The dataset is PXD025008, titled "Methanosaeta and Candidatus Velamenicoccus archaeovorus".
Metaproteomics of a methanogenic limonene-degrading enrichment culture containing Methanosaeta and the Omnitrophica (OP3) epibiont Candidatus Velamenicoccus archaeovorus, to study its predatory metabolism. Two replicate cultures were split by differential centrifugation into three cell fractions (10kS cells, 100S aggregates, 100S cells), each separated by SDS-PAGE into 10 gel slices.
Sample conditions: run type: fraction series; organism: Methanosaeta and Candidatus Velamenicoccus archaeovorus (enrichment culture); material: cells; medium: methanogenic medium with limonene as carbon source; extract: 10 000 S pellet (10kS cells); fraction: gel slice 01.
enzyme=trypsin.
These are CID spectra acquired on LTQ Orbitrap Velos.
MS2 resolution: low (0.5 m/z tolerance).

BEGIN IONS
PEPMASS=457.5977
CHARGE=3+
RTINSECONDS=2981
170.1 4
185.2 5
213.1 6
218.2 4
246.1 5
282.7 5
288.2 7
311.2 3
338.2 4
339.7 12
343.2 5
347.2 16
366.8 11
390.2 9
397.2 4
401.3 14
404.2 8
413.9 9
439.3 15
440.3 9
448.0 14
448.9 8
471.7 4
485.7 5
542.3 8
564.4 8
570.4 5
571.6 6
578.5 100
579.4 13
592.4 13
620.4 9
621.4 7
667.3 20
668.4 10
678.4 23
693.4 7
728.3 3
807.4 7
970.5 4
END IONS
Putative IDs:
#1 IPAPNVTGGYLLR - high, 99%
Modifications: none
Elemental formula: C63H103N17O17
Monoisotopic mass: 1369.7718 Da
Error: -0.4 ppm
Explained intensity: 40%
Assigned peaks: 678.4 y6+; 347.2 b7++; 401.3 y3+; 592.4 b6+; 339.7 y6++; 366.8 b8-H2O++; 390.2 y7++; 620.4 y12-H2O++; 542.3 b11++; 404.2 b9++; 564.4 y4+; 288.2 y2+; 693.4 b7+; 807.4 b9+; 485.7 b10++; 282.7 y4++; 970.5 b10+; 338.2 b7-H2O++; 311.2 y5++